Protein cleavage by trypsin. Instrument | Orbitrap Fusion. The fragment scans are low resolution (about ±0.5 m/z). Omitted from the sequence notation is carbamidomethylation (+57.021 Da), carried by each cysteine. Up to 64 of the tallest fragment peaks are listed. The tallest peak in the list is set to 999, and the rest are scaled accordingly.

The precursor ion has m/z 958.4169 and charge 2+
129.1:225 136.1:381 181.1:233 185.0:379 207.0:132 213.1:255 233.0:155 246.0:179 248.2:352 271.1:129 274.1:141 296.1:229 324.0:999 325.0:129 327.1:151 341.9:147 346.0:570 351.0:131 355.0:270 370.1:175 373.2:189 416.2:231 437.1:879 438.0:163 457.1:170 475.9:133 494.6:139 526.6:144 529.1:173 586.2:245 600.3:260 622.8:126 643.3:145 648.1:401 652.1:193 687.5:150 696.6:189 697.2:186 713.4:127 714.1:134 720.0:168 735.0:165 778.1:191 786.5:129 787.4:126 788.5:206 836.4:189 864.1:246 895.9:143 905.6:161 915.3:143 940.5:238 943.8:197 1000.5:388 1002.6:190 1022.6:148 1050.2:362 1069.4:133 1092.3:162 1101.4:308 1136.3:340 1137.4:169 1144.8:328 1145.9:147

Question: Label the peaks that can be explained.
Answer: y2 248.2; y4 475.9; y6 648.1; y8 864.1; y10 1050.2; b2 324.0; b3 437.1; b10-NH3 1136.3; a2 296.1; b3 13C 438.0; b10-NH3 13C 1137.4

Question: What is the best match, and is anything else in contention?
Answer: YCLVSQDADTDGDVETK (confidence 99%)